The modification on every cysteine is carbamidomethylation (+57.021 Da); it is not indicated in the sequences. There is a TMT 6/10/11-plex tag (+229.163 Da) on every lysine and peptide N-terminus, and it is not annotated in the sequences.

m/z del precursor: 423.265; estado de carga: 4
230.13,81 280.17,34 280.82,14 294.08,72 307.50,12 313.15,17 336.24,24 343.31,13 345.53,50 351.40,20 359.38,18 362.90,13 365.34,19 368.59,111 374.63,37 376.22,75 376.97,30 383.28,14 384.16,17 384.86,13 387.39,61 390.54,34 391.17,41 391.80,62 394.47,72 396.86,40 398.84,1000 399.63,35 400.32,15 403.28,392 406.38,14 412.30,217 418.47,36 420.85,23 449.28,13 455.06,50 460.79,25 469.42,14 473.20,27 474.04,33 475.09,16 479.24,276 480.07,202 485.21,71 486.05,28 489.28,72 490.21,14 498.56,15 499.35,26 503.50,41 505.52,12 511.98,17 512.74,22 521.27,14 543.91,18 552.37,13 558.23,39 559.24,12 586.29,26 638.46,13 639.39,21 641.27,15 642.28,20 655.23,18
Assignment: KPRPPS(+79.97)LK (fairly confident)
Modifications: phosphorylation on S6
Bond coverage: 2 of 7
Protein: Transforming acidic coiled-coil-containing protein 2 (TACC2, O95359)
Position in protein: 2129-2136
Precursor neutral mass: 1689.031 Da
Matched peaks: 376.22 = y1+, 398.84 = p-H3PO4++++, 489.28 = y2+, 490.21 = y2+ isotope

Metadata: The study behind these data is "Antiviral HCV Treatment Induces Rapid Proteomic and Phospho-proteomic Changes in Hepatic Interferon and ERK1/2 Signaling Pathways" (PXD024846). Origin (species): Homo sapiens. The sample: material: liver biopsy; clinical group: chronic hepatitis C virus infection; treatment: before and after direct-acting antiviral therapy mixed in TMT plex. Data were collected on Orbitrap Fusion. Expect fragment mass errors of up to 0.5 m/z.